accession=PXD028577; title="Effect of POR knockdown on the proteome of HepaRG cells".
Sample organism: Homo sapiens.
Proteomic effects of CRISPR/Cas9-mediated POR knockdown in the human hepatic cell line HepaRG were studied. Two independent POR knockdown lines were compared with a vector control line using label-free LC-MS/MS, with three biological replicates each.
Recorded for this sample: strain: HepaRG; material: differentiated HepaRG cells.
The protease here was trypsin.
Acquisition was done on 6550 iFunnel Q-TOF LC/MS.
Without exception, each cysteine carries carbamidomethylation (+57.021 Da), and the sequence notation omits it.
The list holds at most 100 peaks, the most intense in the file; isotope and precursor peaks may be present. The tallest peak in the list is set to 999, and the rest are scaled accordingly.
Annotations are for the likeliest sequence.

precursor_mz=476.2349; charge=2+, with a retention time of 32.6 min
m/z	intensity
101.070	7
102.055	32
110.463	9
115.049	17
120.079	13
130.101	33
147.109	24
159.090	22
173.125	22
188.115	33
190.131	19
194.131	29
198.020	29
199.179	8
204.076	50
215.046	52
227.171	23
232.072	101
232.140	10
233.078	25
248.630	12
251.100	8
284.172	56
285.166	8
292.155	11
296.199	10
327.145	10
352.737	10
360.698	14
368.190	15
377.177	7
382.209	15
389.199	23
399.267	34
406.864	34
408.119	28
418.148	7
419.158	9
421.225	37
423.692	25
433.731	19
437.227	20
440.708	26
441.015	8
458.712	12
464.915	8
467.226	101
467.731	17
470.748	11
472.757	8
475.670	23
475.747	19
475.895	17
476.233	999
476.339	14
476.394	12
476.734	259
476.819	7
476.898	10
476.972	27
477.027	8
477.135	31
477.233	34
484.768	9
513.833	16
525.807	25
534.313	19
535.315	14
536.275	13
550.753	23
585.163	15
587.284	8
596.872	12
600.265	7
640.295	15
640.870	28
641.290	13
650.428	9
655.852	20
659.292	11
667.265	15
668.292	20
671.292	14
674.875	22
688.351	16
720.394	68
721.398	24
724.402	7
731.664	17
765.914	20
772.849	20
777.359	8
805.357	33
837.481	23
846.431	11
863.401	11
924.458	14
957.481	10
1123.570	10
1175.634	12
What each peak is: 284.172 (y2 +HK); 421.225 (y3 +H); 534.313 (y4 +I); 720.394 (y5 +W); 360.698 (y5++); 440.708 (y6++ +C); 232.072 (b2 +AC); 418.148 (b3 +W); 668.292 (b5 +IH); 805.357 (b6 +H); 863.401 (y6-NH3); 204.076 (a2); 640.295 (a5); 777.359 (a6); 467.226 (p-H2O++); 476.233 (p++); 437.227 (int(WIH)); 159.090 (imm(W)); 233.078 (b2 13C); 467.731 (p-H2O++ 13C); 476.734 (p++ 13C); 535.315 (y4 13C); 721.398 (y5 13C)
Ranking:
- ACWIHHK [98%]
Modified residues: only the fixed ones
Chemical formula: C43H62N14O9S
Calculated monoisotopic mass: 950.4545 Da
Mass error: +0.8 ppm
Source protein: Cathepsin D (CTSD, P07339)
Position in protein: 116-122
Species: Homo sapiens
Specificity: one end was not made by the enzyme